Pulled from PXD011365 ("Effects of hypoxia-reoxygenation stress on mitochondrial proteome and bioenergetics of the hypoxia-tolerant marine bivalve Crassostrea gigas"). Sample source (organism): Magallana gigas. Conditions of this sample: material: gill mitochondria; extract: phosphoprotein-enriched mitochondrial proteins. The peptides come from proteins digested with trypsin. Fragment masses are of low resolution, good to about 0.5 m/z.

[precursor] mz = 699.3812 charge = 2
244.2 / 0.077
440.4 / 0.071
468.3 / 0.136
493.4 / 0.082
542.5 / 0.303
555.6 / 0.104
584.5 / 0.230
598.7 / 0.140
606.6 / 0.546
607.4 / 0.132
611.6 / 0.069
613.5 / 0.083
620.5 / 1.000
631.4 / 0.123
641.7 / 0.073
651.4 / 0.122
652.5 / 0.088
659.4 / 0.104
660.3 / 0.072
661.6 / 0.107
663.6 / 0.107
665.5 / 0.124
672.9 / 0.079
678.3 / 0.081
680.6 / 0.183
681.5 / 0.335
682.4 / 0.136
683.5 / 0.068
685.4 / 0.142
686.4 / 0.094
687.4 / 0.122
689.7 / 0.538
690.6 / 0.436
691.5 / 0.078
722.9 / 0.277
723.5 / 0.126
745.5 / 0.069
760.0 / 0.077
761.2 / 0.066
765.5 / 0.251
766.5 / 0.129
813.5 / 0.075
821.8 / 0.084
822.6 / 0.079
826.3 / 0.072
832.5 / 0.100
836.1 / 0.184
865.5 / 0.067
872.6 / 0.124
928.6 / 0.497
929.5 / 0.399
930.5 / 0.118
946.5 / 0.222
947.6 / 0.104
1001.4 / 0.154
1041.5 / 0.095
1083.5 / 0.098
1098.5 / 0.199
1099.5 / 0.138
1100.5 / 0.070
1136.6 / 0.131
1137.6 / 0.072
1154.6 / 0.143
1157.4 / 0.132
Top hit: SNIHNFIQSLPK [confident, 99%]
Formula: C63H100N18O18 | Precursor mass error: +1.1 ppm
Fragment assignments: 244.2 y2+, 685.4 y6+, 832.5 y7+, 946.5 y8+, 1083.5 y9+, 542.5 y9++, 826.3 b7+, 1041.5 b9+, 1154.6 b10+, 1136.6 b10-H2O+, 947.6 y8+ 13C